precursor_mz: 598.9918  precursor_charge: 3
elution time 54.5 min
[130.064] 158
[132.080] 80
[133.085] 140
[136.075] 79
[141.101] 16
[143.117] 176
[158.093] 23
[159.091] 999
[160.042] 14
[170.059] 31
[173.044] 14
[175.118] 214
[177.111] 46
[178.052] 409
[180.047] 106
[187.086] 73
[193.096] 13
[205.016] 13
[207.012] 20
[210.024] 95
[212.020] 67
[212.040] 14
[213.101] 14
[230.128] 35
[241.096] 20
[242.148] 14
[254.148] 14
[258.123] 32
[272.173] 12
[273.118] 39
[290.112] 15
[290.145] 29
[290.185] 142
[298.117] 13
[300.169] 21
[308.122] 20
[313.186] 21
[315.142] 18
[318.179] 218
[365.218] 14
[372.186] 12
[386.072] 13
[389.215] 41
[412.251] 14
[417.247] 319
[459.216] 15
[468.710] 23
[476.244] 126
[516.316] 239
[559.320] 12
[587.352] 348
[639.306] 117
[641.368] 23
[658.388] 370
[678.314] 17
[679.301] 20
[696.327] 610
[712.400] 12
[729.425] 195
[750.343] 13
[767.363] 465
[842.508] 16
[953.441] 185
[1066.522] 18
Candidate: [Carbamidomethyl]-IFVVAAALWAGYSVDR
ID confidence: 0.75
Identified fragments: 136.075 -> imm Y; 143.117 -> a1; 158.093 -> y1-NH3; 159.091 -> imm W; 175.118 -> y1; 230.128 -> int WA-CO; 242.148 -> int VAA; 258.123 -> int WA; 273.118 -> y2-NH3; 290.112 -> int GYS-H2O; 290.145 -> y2; 290.185 -> a2; 300.169 -> b2-H2O; 308.122 -> int GYS; 313.186 -> int VAAA; 315.142 -> int WAG; 318.179 -> b2; 372.186 -> y3-NH3; 389.215 -> y3; 417.247 -> b3; 459.216 -> y4-NH3; 468.710 -> y8-NH3++; 476.244 -> y4; 516.316 -> b4; 587.352 -> b5; 639.306 -> y5; 658.388 -> b6; 678.314 -> y6-H2O; 679.301 -> y6-NH3; 696.327 -> y6; 729.425 -> b7; 750.343 -> y7-NH3; 767.363 -> y7; 842.508 -> b8; 953.441 -> y8; 1066.522 -> y9

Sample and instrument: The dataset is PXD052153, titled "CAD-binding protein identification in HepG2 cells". The sample is from Homo sapiens. Experimental condition: strain: HepG2; material: cell lysate; genotype: stable expression of FLAG-tagged CAD; treatment: pull-down with bait FLAG-CAD; extract: anti-FLAG M2 affinity purification, on-bead tryptic digest. Digestion was done with trypsin. Instrument and fragmentation method: Q Exactive, HCD.